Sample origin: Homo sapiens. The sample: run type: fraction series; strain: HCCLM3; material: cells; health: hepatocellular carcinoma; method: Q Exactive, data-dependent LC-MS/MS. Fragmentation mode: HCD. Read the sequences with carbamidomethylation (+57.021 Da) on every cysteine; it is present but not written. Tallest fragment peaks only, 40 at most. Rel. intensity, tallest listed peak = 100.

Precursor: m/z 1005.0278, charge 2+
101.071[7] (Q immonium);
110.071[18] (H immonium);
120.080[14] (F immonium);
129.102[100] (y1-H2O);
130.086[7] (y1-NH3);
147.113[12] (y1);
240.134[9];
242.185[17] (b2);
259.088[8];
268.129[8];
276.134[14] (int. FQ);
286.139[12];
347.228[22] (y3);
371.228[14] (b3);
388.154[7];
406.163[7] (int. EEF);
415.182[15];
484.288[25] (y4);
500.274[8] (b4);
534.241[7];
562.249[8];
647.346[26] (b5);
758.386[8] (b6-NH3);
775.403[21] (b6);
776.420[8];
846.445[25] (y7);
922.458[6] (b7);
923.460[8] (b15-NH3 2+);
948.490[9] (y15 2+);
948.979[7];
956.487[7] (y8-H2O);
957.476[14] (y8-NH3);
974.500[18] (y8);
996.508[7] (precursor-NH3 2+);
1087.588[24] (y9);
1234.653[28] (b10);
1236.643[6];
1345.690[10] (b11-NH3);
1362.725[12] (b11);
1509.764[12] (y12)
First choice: IKEEFQFLQAQYHSLK (0.99)
Mods: none; Calculated monoisotopic mass: 2008.0418 Da; Precursor error: -0.4 ppm; Share of listed intensity explained: 84%; Residues the ladder does not order: S14-L15